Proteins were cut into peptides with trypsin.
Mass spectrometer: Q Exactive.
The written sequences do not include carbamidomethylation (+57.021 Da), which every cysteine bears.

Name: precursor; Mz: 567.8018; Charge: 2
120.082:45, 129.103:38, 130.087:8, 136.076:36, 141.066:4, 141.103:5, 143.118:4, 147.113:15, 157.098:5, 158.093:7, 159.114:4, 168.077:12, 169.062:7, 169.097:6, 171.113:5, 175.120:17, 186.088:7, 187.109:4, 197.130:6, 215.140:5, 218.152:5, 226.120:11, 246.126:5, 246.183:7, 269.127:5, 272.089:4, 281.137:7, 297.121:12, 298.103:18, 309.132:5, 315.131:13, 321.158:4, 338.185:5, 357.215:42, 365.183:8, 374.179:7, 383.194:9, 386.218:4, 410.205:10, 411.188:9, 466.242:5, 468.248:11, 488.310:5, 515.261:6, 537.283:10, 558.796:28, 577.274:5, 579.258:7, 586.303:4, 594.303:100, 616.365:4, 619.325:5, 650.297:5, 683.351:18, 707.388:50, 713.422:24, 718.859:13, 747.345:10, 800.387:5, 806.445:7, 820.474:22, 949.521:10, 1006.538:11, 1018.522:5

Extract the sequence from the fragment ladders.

The precursor sits at m/z 567.8018 with charge 2+, so the neutral mass is 1133.589 Da.

The y-ion series, read from the C-terminus, with a start of 19.018 (water plus a proton):
y1 175.120: +156.102 = R
y2 338.185: +163.065 = Y
y3 466.242: +128.057 = Q
y4 537.283: +71.041 = A
y5 594.303: +57.020 = G
y6 707.388: +113.085 = L/I
y7 820.474: +113.086 = L/I
y8 949.521: +129.047 = E
y9 1006.538: +57.017 = G
Subtracting the last y ion from MH+: 128.06 = Q

b ladder as read from the N-terminus, with a proton (1.007) as the base:
b2 186.088: +185.081 = a gap that fits A + N, or G + Q (order open)
b3 315.131: +129.043 = E

Spectrum assigned to QGELLGAQYR (calc. 1133.583 Da). Caveat: nothing in these steps tells L from I.

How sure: 99%
Peak annotations: y1 175.120; y2 338.185; y3 466.242; y4 537.283; y5 594.303; y6 707.388; y7 820.474; y8 949.521; y9 1006.538; b2 186.088; b3 315.131; y2-NH3 321.158; y5-NH3 577.274; b2-H2O 168.077; b2-NH3 169.062; b3-H2O 297.121; b3-NH3 298.103; b4-H2O 410.205; b4-NH3 411.188; a2 158.093; prec-H2O++ 558.796; LG-CO internal 143.118; LG internal 171.113; imm(Y) 136.076